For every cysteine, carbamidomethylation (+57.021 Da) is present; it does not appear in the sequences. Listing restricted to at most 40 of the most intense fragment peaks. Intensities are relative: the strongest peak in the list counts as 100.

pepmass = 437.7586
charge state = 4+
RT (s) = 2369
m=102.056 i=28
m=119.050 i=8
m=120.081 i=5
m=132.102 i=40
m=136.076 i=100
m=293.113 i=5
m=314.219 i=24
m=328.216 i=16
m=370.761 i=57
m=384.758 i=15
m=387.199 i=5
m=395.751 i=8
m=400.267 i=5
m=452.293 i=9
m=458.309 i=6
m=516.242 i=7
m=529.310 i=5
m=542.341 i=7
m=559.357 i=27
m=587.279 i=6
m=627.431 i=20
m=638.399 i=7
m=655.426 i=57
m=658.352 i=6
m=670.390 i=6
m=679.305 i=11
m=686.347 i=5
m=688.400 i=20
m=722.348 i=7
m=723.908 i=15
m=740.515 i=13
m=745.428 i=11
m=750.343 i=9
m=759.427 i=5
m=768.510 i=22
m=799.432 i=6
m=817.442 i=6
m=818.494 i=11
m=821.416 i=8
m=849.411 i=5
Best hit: KRISGLIYEETRAVL
Confidence: near certain
Modified residues: none
Molecular formula: C78H134N22O23
Observed mass: 1747.005 Da
Fragment annotation: 102.056 immonium E; 132.102 y1; 136.076 immonium Y; 293.113 internal-YE; 328.216 b6²⁺; 384.758 b7²⁺; 387.199 internal-ETR; 458.309 y4; 516.242 internal-EETR; 542.341 b5; 559.357 y5; 627.431 a6; 638.399 b6-NH3; 655.426 b6; 670.390 y6-H2O; 688.400 y6; 723.908 b12²⁺; 740.515 a7; 759.427 b13²⁺; 768.510 b7; 799.432 y7-H2O; 817.442 y7

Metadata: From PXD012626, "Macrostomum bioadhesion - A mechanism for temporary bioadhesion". The sample is from Macrostomum lignano. Recorded for this sample: strain: DV1; material: tail tissue; extract: deglycosylated. Protein cleavage by Lys-N. Instrument used: Q Exactive. Fragmentation used: HCD.